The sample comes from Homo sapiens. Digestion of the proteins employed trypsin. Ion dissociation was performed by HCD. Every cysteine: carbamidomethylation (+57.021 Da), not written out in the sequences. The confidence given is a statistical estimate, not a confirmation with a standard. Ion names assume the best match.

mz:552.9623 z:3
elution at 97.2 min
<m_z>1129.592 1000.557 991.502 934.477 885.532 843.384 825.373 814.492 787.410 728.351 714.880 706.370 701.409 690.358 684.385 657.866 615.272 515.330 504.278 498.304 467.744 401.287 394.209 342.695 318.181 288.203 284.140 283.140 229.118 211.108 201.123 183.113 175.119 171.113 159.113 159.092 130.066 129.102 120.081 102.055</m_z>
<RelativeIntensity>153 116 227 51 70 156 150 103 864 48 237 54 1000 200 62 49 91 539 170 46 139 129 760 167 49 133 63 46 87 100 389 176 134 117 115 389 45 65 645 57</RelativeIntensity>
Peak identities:
102.055: a1
159.092: Imm-W
175.119: y1
201.123: a2
211.108: b2-H2O
229.118: b2
288.203: y2
342.695: y5-NH3++
401.287: y3
498.304: y4-NH3
515.330: y4
657.866: y11++
684.385: y5-NH3
701.409: y5
706.370: y12-NH3++
714.880: y12++
814.492: y6
825.373: b8-H2O
843.384: b8
885.532: y7
1000.557: y8
1129.592: y9
Leading candidate: (+42.01)-SVNGKEDAIWNLLR
P(correct): 0.99
Close rivals: none found
Theoretical neutral mass: 1655.8631 Da
Precursor error: +1.2 ppm
Intensity explained: 53%
Bonds covered: 11 of 13
Species: Homo sapiens
Neutral mass: 1655.865 Da
Stretches of unproven order: S1-V2, G4-K5